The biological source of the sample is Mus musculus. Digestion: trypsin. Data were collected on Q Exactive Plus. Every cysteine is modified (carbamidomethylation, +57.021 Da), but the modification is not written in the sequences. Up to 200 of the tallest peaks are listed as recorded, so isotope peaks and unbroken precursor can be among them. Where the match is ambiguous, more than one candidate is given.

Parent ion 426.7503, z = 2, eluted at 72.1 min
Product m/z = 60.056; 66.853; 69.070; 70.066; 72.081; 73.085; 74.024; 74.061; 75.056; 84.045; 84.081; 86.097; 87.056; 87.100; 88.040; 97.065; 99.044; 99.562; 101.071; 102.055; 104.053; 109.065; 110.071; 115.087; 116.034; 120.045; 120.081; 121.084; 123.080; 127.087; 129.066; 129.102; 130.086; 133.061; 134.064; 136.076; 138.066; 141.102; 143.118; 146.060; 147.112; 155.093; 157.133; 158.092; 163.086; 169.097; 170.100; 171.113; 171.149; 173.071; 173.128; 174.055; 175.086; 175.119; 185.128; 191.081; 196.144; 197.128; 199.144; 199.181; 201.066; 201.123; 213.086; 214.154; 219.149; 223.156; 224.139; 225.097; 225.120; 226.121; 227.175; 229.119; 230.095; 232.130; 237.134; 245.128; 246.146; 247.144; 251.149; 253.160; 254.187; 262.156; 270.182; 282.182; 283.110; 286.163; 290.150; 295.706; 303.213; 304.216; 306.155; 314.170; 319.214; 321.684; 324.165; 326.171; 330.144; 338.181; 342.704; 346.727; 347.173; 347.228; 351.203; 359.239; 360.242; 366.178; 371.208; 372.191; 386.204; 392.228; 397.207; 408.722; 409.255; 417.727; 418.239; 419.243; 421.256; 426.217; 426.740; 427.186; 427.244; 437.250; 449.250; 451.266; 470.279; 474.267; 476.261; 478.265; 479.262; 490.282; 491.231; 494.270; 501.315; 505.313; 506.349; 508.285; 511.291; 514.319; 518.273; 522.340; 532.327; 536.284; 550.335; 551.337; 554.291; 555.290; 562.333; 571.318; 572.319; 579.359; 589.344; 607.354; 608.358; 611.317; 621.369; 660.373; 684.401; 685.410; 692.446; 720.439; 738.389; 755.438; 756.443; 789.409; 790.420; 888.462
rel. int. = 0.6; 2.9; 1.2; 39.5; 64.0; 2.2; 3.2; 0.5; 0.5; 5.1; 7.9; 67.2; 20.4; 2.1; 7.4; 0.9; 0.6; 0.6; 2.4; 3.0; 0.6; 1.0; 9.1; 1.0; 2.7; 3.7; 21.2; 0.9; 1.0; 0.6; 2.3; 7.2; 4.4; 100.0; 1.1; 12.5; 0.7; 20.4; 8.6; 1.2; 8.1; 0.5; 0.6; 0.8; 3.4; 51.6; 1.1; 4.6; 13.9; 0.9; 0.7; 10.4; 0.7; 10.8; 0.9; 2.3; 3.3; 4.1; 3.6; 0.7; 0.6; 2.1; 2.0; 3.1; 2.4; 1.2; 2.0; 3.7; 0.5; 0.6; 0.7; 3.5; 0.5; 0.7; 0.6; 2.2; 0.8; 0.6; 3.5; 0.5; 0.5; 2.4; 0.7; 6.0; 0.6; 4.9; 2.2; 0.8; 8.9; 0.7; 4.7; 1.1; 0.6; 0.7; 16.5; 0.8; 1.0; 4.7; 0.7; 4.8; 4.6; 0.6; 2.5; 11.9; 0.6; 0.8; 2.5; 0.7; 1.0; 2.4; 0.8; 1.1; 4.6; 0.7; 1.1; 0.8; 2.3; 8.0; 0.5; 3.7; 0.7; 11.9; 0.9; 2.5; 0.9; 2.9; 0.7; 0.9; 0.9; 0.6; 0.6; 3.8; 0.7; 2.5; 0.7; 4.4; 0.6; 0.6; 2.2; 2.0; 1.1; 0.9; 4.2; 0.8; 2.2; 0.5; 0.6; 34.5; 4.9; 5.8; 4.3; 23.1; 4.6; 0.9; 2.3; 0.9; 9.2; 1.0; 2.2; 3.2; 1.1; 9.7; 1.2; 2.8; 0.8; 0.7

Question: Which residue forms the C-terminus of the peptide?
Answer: Arginine, i.e. R.

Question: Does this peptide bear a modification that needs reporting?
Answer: No, there is none to report.

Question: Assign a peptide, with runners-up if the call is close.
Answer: PALPDLAR, confident

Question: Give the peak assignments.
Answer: 86.097 imm(L/I), 169.097 b2, 70.066 imm(P), 571.318 y5, 141.102 a2, 359.239 y3, 175.119 y1, 755.438 y7, 684.401 y6, 88.040 imm(D), 282.182 b3, 572.319 y5 isotope, 286.163 y5++, 474.267 y4, 554.291 y5-NH3, 87.100 imm(L/I) isotope, 756.443 y7 isotope, 170.100 b2 isotope, 418.239 precursor-NH3++, 685.410 y6 isotope, 660.373 b7-H2O, 158.092 y1-NH3, 397.207 int(ALPD), 326.171 int(LPD), 342.704 y6++, 360.242 y3 isotope, 555.290 y5-NH3 isotope, 254.187 a3

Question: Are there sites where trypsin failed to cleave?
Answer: No missed sites.

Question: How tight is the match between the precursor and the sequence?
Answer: theoretical_mz=426.7505; error=-0.5 ppm.

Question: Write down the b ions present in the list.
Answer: b2 and b3.